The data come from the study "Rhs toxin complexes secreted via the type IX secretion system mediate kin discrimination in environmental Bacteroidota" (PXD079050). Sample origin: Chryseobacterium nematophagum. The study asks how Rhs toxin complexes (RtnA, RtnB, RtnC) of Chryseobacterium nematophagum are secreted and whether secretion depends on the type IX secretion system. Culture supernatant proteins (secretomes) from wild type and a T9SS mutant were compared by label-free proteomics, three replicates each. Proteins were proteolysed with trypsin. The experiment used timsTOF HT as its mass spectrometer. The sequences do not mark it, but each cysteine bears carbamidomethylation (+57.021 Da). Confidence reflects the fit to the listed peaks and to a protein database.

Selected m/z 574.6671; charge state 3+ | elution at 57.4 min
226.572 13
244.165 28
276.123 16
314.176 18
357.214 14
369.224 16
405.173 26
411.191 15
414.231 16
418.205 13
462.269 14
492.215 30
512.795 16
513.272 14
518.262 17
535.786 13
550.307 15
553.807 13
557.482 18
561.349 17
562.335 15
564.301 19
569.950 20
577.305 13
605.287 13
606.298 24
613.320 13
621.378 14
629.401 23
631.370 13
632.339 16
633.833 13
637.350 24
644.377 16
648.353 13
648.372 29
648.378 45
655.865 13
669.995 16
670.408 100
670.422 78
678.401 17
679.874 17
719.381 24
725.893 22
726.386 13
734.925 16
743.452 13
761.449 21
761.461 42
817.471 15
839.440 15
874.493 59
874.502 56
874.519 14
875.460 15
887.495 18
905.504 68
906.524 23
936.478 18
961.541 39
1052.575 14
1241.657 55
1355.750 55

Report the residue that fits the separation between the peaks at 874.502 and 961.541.
The step is 87.039; serine (S) has residue mass 87.032 and matches it.

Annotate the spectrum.
m/z 244.17: y2 +PK
m/z 670.41: y6
m/z 817.47: y7 +F
m/z 874.50: y8 +G
m/z 961.54: y9 +S
m/z 462.27: b4
m/z 561.35: b5 +V
m/z 648.37: b6 +S
m/z 761.46: b7 +L
m/z 905.50: b9 +SG
m/z 1052.58: b10 +F
m/z 743.45: b7-H2O
m/z 887.50: b9-H2O
m/z 553.81: b11-NH3²⁺
m/z 357.21: int AVVS
m/z 405.17: int GFAE

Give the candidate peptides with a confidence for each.
- YKAVVSLSGFAEIIPK, 0.99